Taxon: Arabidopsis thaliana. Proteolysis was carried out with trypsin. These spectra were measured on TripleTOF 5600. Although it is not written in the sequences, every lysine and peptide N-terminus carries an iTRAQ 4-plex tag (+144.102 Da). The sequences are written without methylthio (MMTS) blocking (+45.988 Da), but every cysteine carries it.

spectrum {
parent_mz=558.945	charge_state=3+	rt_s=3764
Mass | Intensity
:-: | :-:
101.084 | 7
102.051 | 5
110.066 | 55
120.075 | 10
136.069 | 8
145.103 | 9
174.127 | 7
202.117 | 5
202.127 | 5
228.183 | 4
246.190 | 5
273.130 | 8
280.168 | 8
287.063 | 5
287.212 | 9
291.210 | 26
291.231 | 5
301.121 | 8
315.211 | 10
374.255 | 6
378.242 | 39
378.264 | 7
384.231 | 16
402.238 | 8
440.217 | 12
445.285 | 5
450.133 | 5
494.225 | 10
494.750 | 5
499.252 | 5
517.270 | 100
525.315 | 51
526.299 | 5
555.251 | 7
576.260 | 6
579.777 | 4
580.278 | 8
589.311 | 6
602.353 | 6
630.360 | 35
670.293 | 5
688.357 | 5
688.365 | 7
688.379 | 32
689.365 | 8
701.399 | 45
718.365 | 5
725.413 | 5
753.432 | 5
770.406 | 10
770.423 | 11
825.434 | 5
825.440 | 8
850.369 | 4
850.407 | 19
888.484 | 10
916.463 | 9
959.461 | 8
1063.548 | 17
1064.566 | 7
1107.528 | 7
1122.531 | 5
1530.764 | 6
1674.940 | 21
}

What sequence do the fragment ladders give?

The 3+ precursor at m/z 558.945 corresponds to a neutral mass of 1673.813 Da.

y ladder as read from the C-terminus, with water plus a proton (19.018) as the base:
y1 291.210: +272.192 = K(+144.10)
y2 378.242: +87.032 = S
y3 525.315: +147.073 = F
y4 688.379: +163.064 = Y
y5 825.440: +137.061 = H
Gap between the last y ion and the whole peptide (MH+): 849.38 = a gap that this step does not resolve

b series read N-terminus first; origin at a proton (1.007):
b1 202.127: +201.120 = G with the terminal +144.10
b2 315.211: +113.084 = L/I
b3 402.238: +87.027 = S
b4 517.270: +115.032 = D
b5 630.360: +113.090 = L/I
b6 701.399: +71.039 = A
b7 850.407: +149.008 = C(+45.99)

GLSDLACHYFSK matches; calculated mass 1673.815 Da. The masses do not tell L from I, so that choice is not read from the ladders.

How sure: 99%
Fragment ions: b4 (517.27), y3 (525.32), b6 (701.40), y2 (378.24), b5 (630.36), y4 (688.38), y1 (291.21), b7 (850.41), b3-H2O (384.23), b8^2+ (494.23), b2 (315.21), a2 (287.21), y5 (825.44), b3 (402.24), a3 (374.26), internal CH (287.06), b1 (202.13), b4-H2O (499.25), y8^2+ (579.78)